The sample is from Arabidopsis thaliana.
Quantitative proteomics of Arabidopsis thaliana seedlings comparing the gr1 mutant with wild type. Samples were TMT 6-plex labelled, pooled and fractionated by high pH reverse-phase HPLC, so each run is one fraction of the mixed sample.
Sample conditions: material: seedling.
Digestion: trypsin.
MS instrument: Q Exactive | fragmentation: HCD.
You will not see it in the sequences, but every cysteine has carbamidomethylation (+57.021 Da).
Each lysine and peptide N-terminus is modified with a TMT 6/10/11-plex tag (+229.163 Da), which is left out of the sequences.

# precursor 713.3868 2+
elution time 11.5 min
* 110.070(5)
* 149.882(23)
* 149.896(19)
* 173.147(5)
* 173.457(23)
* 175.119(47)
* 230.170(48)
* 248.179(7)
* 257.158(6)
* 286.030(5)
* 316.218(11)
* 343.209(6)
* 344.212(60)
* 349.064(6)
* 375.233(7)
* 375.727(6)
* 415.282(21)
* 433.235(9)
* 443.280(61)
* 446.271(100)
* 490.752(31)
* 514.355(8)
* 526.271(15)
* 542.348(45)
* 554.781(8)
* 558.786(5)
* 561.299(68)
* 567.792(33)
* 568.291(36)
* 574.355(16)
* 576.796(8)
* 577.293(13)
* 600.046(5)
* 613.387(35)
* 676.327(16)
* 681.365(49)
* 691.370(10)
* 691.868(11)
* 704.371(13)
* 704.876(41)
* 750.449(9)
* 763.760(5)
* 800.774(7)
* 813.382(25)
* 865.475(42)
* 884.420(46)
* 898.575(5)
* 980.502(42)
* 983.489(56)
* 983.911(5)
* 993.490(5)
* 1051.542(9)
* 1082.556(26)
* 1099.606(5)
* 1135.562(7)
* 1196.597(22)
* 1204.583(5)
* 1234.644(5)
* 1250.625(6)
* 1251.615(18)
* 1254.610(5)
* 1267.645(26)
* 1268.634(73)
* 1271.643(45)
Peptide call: NVVAHDDATVR - very high
PTMs: only the fixed ones; Chemical formula: C57[13C]4H101N18[15N]O20; Explained intensity: 69%; Bond coverage: 10 of 10
Fragment annotation:
y4+	446.271
y5+	561.299
b2+	443.280
b1+	344.212
y9+	983.489
whole tag	230.170
y1+	175.119
y8+	884.420
b3+	542.348
b6+	865.475
b7+	980.502
p-NH3++	704.876
b9-H2O++ iso1	568.291
b4+	613.387
b9-H2O++	567.792
b7++	490.752
y10+	1082.556
y7+	813.382
a2+	415.282
y6+	676.327
b8++	526.271
p-H2O++	704.371
a1+	316.218
b5+	750.449
b6++	433.235
b8+	1051.542
a3+	514.355
b9++	576.796
b9-NH3+	1135.562
y3+	375.233
b5++	375.727
y2-NH3+	257.158
imm. H	110.070